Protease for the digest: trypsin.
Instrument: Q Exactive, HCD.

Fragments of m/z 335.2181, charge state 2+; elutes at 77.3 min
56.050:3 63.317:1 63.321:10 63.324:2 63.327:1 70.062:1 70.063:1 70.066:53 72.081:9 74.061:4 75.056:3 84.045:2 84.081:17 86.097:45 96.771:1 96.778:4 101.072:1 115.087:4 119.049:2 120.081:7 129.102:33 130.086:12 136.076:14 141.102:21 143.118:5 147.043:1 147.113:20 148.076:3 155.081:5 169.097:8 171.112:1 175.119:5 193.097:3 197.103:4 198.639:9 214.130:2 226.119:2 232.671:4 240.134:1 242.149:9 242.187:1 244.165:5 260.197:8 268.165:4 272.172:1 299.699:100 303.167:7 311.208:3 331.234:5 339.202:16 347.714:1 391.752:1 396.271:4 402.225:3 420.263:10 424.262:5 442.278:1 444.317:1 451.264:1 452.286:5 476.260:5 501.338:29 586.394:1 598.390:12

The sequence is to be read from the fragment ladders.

The precursor ion (m/z 335.2181, charge 2+) has a neutral mass of 668.422 Da.

Start at 19.018 (water plus a proton) and follow the y series from the C-terminus:
y1 147.113: +128.095 = K
y2 260.197: +113.084 = L/I
y3 331.234: +71.037 = A
y4 444.317: +113.083 = L/I
y5 501.338: +57.021 = G
y6 598.390: +97.052 = P
From the end of the y ladder to the whole peptide (MH+): 71.04 = A

b series, N-terminal residue first, counted from a proton (1.007):
b2 169.097: +168.090 = a gap that could be A + P
b3 226.119: +57.022 = G
b4 339.202: +113.083 = L/I
From the final b ion to the whole peptide (MH+ minus water): 312.22 = possibly R + R

We match the spectrum to APGLAIK, calculated mass 668.422 Da. Caveat: nothing in these steps tells L from I.

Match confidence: almost certain, 99%
Fragment ions: 147.113: y1+; 260.197: y2+; 331.234: y3+; 444.317: y4+; 501.338: y5+; 598.390: y6+; 299.699: y6++; 169.097: b2+; 226.119: b3+; 339.202: b4+; 129.102: y1-H2O+; 130.086: y1-NH3+; 242.187: y2-H2O+; 141.102: a2+; 311.208: a4+; 143.118: int. GL-CO; 155.081: int. PG; 171.112: int. GL; 242.149: int. GLA; 268.165: int. PGL; 452.286: int. PGLAI; 70.066: immonium P; 84.081: immonium K-NH3; 86.097: immonium L/I